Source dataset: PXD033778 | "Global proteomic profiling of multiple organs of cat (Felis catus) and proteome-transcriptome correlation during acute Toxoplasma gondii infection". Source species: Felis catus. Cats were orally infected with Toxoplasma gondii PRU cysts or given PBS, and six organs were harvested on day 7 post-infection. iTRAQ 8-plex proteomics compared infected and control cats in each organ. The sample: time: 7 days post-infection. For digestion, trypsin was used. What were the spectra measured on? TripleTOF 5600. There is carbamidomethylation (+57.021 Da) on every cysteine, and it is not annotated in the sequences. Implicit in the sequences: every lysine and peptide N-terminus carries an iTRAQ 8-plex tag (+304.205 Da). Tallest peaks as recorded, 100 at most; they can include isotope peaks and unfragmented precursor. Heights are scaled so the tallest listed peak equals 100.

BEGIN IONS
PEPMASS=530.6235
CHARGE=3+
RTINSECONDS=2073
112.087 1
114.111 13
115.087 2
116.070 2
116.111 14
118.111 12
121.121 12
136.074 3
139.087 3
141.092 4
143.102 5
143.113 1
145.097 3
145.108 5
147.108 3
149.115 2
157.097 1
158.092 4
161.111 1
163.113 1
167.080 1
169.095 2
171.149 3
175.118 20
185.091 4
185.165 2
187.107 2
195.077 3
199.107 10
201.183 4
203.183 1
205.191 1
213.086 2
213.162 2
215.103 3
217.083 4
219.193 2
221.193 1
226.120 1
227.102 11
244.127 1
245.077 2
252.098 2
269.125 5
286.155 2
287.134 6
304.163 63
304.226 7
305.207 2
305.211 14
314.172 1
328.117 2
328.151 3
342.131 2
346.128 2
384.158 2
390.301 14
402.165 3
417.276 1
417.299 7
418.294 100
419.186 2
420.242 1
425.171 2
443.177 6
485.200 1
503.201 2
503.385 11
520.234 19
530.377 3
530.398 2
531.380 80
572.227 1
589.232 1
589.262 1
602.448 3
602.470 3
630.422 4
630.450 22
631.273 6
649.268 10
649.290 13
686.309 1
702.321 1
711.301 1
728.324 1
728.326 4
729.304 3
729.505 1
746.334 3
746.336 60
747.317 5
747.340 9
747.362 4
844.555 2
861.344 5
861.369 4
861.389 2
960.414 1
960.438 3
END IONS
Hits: {"LLVVDPETDER": "high"}
Molecular formula: C62[13C]7H116N17[15N]O24 | Calculated mass: 1588.8615 Da | Error: -8.1 ppm | Intensity explained: 59% | Source protein: Na(+)/H(+) exchange regulatory cofactor NHE-RF (SLC9A3R1, A0ABI8AF27) | Species: Felis catus | Measured neutral mass: 1588.849 Da | Order not shown by the fragments: L2-V3
Fragment matches:
| m/z | ion |
|---|---|
| 418.294 | b1 |
| 304.163 | y2 |
| 630.450 | b3 |
| 175.118 | y1 |
| 520.234 | y4 |
| 305.211 | tag ion |
| 116.111 | reporter ion |
| 390.301 | a1 |
| 114.111 | reporter ion |
| 121.121 | reporter ion |
| 118.111 | reporter ion |
| 227.102 | internal PE |
| 503.385 | a2 |
| 649.268 | y5 |
| 199.107 | internal PE-CO |
| 631.273 | y5-H2O |
| 443.177 | internal DPET |
| 287.134 | y2-NH3 |
| 861.369 | y7 |
| 217.083 | internal TD |
| 158.092 | y1-NH3 |
| 185.091 | internal DP-CO |
| 328.151 | internal PET |
| 602.448 | a3 |
| 215.103 | internal VD |
| 729.304 | y6-NH3 |
| 960.438 | y8 |
| 402.165 | y3-NH3 |
| 746.334 | y6 |
| 213.086 | internal DP |
| 419.186 | y3 |
| 245.077 | internal DE |
| 286.155 | y2-H2O |
| 187.107 | internal VD-CO |
| 342.131 | internal DPE |
| 844.555 | b5 |
| 503.201 | y4-NH3 |
| 728.324 | y6-H2O |
| 112.087 | Imm-R-NH3 |
| 314.172 | internal VVD |
| 729.505 | b4 |